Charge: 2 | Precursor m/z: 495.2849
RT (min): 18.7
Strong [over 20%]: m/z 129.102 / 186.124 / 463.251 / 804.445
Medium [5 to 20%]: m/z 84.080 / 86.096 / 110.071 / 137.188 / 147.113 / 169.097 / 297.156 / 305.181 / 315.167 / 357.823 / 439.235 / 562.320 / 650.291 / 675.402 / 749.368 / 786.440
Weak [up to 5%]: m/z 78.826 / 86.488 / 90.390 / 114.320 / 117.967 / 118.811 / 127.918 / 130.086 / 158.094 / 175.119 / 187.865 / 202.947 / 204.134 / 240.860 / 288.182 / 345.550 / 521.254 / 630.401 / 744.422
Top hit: GKELVGTTGK
Match probability: 99%
Modifications: none; Formula: C42H76N12O15; Error: -0.1 ppm; Backbone bonds with an ion: 7 of 9; From protein: Adenylosuccinate synthetase (purA, A0A2G8ICI1); Neutral mass: 988.555 Da; Order not shown by the fragments: G1-K2, G6-T7
Fragment ions:
- 84.08: imm(K-17)
- 86.10: imm(L/I)
- 129.10: y1-18
- 130.09: y1-17
- 147.11: y1
- 169.10: b2-17
- 186.12: b2
- 204.13: y2
- 297.16: b3-18
- 305.18: y3
- 315.17: b3
- 463.25: y5
- 562.32: y6
- 675.40: y7
- 786.44: b8
- 804.45: y8

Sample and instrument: Sample organism: Prevotella intermedia ATCC 25611 = DSM 20706. Digestion of the proteins employed trypsin. The data come from Orbitrap Fusion Lumos.